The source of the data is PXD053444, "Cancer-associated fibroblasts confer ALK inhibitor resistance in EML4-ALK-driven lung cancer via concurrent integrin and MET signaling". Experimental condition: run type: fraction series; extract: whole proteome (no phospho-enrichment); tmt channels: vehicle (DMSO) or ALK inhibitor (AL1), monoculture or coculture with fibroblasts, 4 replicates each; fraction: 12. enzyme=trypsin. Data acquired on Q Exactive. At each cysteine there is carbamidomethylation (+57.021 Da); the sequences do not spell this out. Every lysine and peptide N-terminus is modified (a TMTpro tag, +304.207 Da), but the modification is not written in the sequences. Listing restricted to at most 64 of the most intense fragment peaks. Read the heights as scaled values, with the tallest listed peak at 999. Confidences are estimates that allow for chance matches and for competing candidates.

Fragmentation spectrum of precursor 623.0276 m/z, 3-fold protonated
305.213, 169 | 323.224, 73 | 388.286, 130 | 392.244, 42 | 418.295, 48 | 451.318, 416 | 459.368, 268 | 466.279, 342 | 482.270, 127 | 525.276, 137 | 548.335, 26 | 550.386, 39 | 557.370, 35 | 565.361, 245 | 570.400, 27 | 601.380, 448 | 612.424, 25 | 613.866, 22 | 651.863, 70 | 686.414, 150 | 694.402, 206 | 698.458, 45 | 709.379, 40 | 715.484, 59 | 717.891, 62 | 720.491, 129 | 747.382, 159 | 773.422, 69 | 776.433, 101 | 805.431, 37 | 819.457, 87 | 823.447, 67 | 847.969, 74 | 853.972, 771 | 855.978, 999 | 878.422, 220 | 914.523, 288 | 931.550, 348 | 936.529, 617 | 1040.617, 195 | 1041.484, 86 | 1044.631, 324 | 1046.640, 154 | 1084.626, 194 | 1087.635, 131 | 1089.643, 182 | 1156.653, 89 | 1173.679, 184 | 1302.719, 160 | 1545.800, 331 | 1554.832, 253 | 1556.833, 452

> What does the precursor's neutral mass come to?
In daltons, 1866.061, from (m/z − 1.00728) × 3.

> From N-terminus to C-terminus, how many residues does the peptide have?
Residues: 10.

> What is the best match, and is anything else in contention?
#1 LRELDLEENK (confident, 99%)

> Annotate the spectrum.
936.529 -> y5, 451.318 -> y1, 931.550 -> b5, 466.279 -> b5++, 1044.631 -> b6, 914.523 -> b5-NH3, 565.361 -> y2, 694.402 -> y3, 1173.679 -> b7, 305.213 -> tag ion, 1302.719 -> b8, 686.414 -> b3-NH3, 1156.653 -> b7-NH3, 651.863 -> b8++, 823.447 -> y4, 418.295 -> b1, 805.431 -> y4-H2O, 557.370 -> b2-NH3, 548.335 -> y2-NH3

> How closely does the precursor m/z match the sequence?
-5.2 ppm, based on a calculated m/z of 623.0309.